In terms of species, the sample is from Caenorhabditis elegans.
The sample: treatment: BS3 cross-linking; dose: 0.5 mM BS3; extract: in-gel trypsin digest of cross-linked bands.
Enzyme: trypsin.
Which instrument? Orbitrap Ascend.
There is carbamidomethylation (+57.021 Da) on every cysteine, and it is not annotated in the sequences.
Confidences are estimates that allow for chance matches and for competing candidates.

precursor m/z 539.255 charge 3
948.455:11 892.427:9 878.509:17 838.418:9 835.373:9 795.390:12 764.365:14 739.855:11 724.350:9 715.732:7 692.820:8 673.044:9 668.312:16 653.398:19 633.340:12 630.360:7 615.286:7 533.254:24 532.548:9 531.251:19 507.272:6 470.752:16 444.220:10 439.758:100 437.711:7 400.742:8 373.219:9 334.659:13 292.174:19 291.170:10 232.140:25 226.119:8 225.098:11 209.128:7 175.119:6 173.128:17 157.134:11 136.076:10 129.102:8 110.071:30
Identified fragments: y1 175.119, y2 232.140, y4 444.220, y5 531.251, y6 668.312, y6++ 334.659, y8 838.418, y13++ 739.855, b2 225.098, b5 615.286, b7 835.373, b8 948.455, b12++ 692.820, y7-NH3 764.365, precursor-H2O+++ 533.254, imm. H 110.071, imm. Y 136.076
Possible peptides: {"HSLNYYGIHSPDGR": "90%"}
Calculated mass: 1614.7539 Da
Intensity explained: 41%
From protein: Condensin complex subunit dpy-26 (dpy-26, G5EGE9)
Location: 284-297
Organism: Caenorhabditis elegans
Precursor neutral mass: 1614.743 Da
Specificity: one end was not made by the enzyme